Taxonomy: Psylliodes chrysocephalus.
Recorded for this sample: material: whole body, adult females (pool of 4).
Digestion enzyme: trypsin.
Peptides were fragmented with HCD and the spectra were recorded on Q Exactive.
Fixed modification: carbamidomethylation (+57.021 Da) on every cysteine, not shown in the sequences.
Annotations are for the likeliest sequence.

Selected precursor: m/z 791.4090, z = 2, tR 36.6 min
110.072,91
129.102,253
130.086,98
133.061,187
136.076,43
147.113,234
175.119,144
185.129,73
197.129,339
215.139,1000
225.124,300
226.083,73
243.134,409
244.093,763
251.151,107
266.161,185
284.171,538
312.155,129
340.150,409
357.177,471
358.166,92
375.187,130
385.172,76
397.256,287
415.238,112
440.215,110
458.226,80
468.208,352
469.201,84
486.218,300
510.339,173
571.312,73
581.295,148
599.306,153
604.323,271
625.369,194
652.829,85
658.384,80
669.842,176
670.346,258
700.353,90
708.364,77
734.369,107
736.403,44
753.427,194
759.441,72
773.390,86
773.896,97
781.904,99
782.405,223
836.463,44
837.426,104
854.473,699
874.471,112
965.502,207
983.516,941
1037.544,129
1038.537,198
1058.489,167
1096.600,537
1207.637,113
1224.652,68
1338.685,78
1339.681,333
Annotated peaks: [(147.113, "y1 +K"), (284.171, "y2 +H"), (397.256, "y3 +L"), (510.339, "y4 +I"), (625.369, "y5 +D"), (753.427, "y6 +Q"), (854.473, "y7 +T"), (983.516, "y8 +E"), (1096.600, "y9 +L"), (1224.652, "y10 +Q"), (1339.681, "y11 +D"), (670.346, "y11++"), (243.134, "b2 +EI"), (358.166, "b3 +D"), (486.218, "b4 +Q"), (599.306, "b5 +L"), (129.102, "y1-H2O"), (130.086, "y1-NH3"), (266.161, "y2-H2O"), (736.403, "y6-NH3"), (836.463, "y7-H2O"), (965.502, "y8-H2O"), (1207.637, "y10-NH3"), (604.323, "y10-NH3++"), (225.124, "b2-H2O"), (340.150, "b3-H2O"), (468.208, "b4-H2O"), (581.295, "b5-H2O"), (215.139, "a2"), (458.226, "a4"), (571.312, "a5"), (782.405, "precursor-H2O++"), (244.093, "internal DQ"), (251.151, "internal LH"), (357.177, "internal IDQ"), (110.072, "imm(H)")]
Call: EIDQLETQDILHK (prob. 99%)
Mods: none
Molecular formula: C68H112N18O25
Calculated mass: 1580.8046 Da
Bonds covered: 11 of 12
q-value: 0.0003
Observed mass: 1580.803 Da
Residues whose order the peaks leave open: E1-I2